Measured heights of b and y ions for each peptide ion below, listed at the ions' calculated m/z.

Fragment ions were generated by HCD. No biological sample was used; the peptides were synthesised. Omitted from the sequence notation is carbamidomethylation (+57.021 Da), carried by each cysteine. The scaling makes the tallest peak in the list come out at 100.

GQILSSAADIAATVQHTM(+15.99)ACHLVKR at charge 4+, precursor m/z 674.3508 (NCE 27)
186.0873: 100% (b2)
869.9456: 80% (y15++)
299.1714: 52% (b3)
834.4271: 44% (y14++)
799.4106: 43% (y22+++)
984.0011: 38% (y17++)
761.7159: 36% (y21+++)
926.4877: 35% (y16++)
1142.0703: 25% (y21++)
798.9085: 20% (y13++)
1019.5197: 20% (y18++)
732.7053: 18% (y20+++)
1098.5542: 16% (y20++)
1098.5790: 16% (b12)
703.6946: 15% (y19+++)
657.3566: 14% (b7)
175.1190: 13% (y1)
1055.0382: 11% (y19++)
698.8505: 10% (y11++)
782.4099: 9% (b16++)
412.2554: 7% (b4)
634.8212: 7% (y10++)
680.0156: 7% (y18+++)
728.3937: 6% (b8)
566.2917: 6% (y9++)
748.3846: 5% (y12++)

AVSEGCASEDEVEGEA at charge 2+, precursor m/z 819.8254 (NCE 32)
1135.4208: 100% (b11)
1006.3782: 44% (b10)
171.1128: 42% (b2)
276.1190: 40% (y3)
675.2767: 28% (b7)
604.2396: 25% (b6)
405.1616: 25% (y4)
219.0975: 20% (y2)
258.1448: 20% (b3)
762.3087: 16% (b8)
891.3513: 15% (b9)
1234.4893: 15% (b12)
444.2089: 12% (b5)

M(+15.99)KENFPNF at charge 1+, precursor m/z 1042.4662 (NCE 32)
377.1819: 100% (y3)
666.2916: 73% (b5)
638.2933: 38% (y5)
524.2504: 31% (y4)
519.2231: 26% (b4)
276.1376: 25% (b2)
405.1802: 24% (b3)
280.1292: 12% (y2)
895.4308: 8% (y7)

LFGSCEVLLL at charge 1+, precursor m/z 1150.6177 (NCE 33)
793.3549: 100% (b7)
694.2865: 73% (b6)
261.1598: 37% (b2)
906.4390: 32% (b8)
318.1812: 24% (b3)
405.2133: 23% (b4)
565.2439: 18% (b5)
245.1860: 10% (y2)
746.4117: 3% (y6)
1019.5230: 2% (b9)

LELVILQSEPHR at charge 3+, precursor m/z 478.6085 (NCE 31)
243.1339: 100% (b2)
625.3052: 87% (y5)
409.2306: 66% (y3)
753.3638: 63% (y6)
866.4479: 59% (y7)
175.1190: 37% (y1)
356.2180: 29% (b3)
979.5320: 29% (y8)
455.2864: 29% (b4)
490.2696: 23% (y8++)
433.7276: 19% (y7++)
538.2732: 15% (y4)
205.1190: 14% (y3++)
539.8038: 10% (y9++)

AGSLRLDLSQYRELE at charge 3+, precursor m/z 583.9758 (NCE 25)
801.9335: 100% (b14++)
709.3515: 91% (y5)
745.3915: 69% (b13++)
148.0604: 67% (y1)
837.4101: 49% (y6)
839.9416: 44% (y14++)
811.4308: 44% (y13++)
713.3940: 43% (b7)
826.4781: 43% (b8)
546.2882: 28% (y4)
924.4421: 26% (y7)
457.2587: 26% (b9++)
413.7427: 21% (b8++)
129.0659: 17% (b2)
462.7247: 17% (y7++)
913.5101: 17% (b9)
216.0979: 16% (b3)
357.2007: 16% (b7++)
419.2087: 12% (y6++)
261.1445: 12% (y2)
711.3728: 11% (y11++)
767.9149: 10% (y12++)
680.8702: 10% (b12++)
521.2880: 9% (b10++)
1041.5687: 7% (b10)
485.2831: 6% (b5)
355.1794: 5% (y5++)
598.3671: 5% (b6)
519.2667: 4% (y8++)
1037.5262: 3% (y8)
602.8196: 2% (b11++)
390.1871: 1% (y3)
329.1819: 1% (b4)
299.6872: 1% (b6++)
633.3223: 1% (y10++)
1152.5531: 1% (y9)
576.7802: 1% (y9++)
1265.6372: 1% (y10)

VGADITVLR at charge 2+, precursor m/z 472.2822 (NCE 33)
844.4887: 100% (y8)
488.3191: 56% (y4)
716.4301: 47% (y6)
157.0972: 42% (b2)
601.4032: 41% (y5)
787.4672: 32% (y7)
343.1612: 15% (b4)
175.1190: 15% (y1)
387.2714: 11% (y3)
228.1343: 9% (b3)
288.2030: 6% (y2)
301.2052: 1% (y5++)
456.2453: 1% (b5)
557.2930: 1% (b6)
769.4454: 1% (b8)
358.7187: 1% (y6++)

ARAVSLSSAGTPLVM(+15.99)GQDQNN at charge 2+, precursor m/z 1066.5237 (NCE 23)
1001.5374: 100% (b11)
1131.5099: 56% (y10)
1310.7427: 43% (b14)
822.3047: 32% (y7)
843.4683: 26% (b9)
1211.6743: 20% (b13)
1457.7781: 19% (b15)
398.2510: 16% (b4)
598.3671: 16% (b6)
675.2693: 15% (y6)
921.3730: 14% (y8)
685.3992: 12% (b7)
900.4897: 10% (b10)
772.4312: 10% (b8)
490.1892: 8% (y4)
1000.4969: 8% (b20++)
1642.8582: 7% (b17)
1289.5791: 7% (y12)
485.2831: 7% (b5)
247.1037: 6% (y2)
1757.8850: 5% (b18)
943.4755: 5% (b19++)
375.1623: 5% (y3)
1232.5576: 4% (y11)
228.1455: 3% (b2)
879.4462: 3% (b18++)
1534.6802: 3% (y15)
618.2478: 3% (y5)
1360.6162: 3% (y13)
1514.7996: 2% (b16)
1447.6482: 2% (y14)
1734.7963: 2% (y17)
299.1826: 1% (b3)
1885.9436: 1% (b19)
729.3927: 1% (b15++)
133.0608: 1% (y1)
655.8750: 1% (b14++)

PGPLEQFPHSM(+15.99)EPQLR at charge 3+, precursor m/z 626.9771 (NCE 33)
155.0815: 100% (b2)
891.4356: 66% (y15++)
555.7717: 61% (y9++)
757.8564: 56% (y12++)
1110.5360: 55% (y9)
175.1190: 53% (y1)
814.3985: 43% (y13++)
513.3143: 43% (y4)
876.4244: 40% (y7)
507.2453: 32% (y8++)
862.9249: 29% (y14++)
629.3058: 23% (y10++)
693.3351: 21% (y11++)
494.2609: 18% (b5)
642.3569: 18% (y5)
622.3195: 14% (b6)
789.3923: 12% (y6)
1013.4833: 12% (y8)
252.1343: 12% (b3)
1257.6045: 11% (y10)
365.2183: 8% (b4)

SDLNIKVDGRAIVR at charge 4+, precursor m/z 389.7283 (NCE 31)
336.2192: 100% (y6++)
507.3144: 83% (y9++)
443.2669: 54% (y8++)
563.8564: 47% (y10++)
393.7327: 45% (y7++)
620.8779: 39% (y11++)
175.1190: 31% (y1)
451.9490: 30% (y12+++)
414.2543: 21% (y11+++)
490.2913: 21% (y13+++)
203.0663: 14% (b2)
274.1874: 8% (y2)
458.3085: 8% (y4)
376.2400: 6% (y10+++)
338.5453: 4% (y9+++)
770.4407: 3% (b7)
786.4581: 2% (y7)
387.2714: 2% (y3)
671.4311: 2% (y6)

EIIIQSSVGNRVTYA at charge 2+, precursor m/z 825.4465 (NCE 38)
243.1339: 100% (b2)
1053.5323: 68% (y10)
1181.5909: 47% (y11)
780.3999: 34% (y7)
1294.6750: 33% (y12)
356.2180: 32% (b3)
966.5003: 30% (y9)
879.4683: 15% (y8)
253.1183: 11% (y2)

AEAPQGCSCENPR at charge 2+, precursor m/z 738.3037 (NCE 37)
979.3720: 100% (y8)
201.0870: 39% (b2)
1204.4834: 35% (y10)
602.7453: 33% (y10++)
1107.4307: 32% (y9)
762.3199: 23% (y6)
922.3506: 20% (y7)
272.1717: 19% (y2)
1090.3928: 17% (b10)
386.2146: 11% (y3)
675.2879: 10% (y5)
272.1241: 7% (b3)
1275.5205: 4% (y11)
515.2573: 4% (y4)
175.1190: 2% (y1)
554.2189: 2% (y9++)
961.3502: 1% (b9)